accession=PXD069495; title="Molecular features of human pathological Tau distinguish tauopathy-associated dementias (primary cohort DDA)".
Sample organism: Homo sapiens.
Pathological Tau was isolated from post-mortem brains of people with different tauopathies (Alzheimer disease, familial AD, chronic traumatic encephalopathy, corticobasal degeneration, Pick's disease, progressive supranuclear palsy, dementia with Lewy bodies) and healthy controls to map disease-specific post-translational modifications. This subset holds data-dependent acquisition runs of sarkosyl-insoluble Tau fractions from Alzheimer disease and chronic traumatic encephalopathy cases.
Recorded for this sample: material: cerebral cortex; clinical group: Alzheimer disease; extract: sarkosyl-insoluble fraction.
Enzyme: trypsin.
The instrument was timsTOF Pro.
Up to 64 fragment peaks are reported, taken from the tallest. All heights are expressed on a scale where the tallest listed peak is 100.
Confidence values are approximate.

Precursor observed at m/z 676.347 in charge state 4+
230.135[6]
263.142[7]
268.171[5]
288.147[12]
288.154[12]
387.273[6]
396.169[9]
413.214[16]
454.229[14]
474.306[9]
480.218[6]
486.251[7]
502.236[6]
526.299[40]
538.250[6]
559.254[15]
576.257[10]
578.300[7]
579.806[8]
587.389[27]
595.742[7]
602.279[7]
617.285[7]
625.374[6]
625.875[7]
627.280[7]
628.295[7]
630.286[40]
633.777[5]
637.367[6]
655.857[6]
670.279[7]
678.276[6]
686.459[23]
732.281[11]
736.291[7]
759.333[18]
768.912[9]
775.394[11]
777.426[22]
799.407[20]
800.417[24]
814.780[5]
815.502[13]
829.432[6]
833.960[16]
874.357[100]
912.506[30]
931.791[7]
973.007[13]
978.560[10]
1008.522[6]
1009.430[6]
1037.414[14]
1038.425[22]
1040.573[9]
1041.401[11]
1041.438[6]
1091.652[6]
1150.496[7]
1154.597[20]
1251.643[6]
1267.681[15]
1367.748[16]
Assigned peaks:
- 288.147: b(2)
- 413.214: y(3)
- 526.299: y(4)
- 559.254: b(4)
- 625.374: y(5)
- 630.286: b(5)
- 759.333: b(6)
- 799.407: y(6)
- 874.357: b(7)
- 912.506: y(7)
- 1009.430: a(8)
- 1037.414: b(8)
- 1040.573: y(8)
- 1150.496: b(9)
- 1154.597: y(9)
- 1267.681: y(10)
Best match: RMPC(pam)AEDYLSVVLNQLC(pam)VLHEK (prob. 99%)
Modifications: propionamide on C4 and propionamide on C17
Chemical formula: C117H192N32O35S3
Monoisotopic mass: 2701.3390 Da
Explained intensity: 44%
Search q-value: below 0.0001
Taxon: Homo sapiens
Stretches of unproven order: R1-M2, P3-C4, S10-V12, H20-K22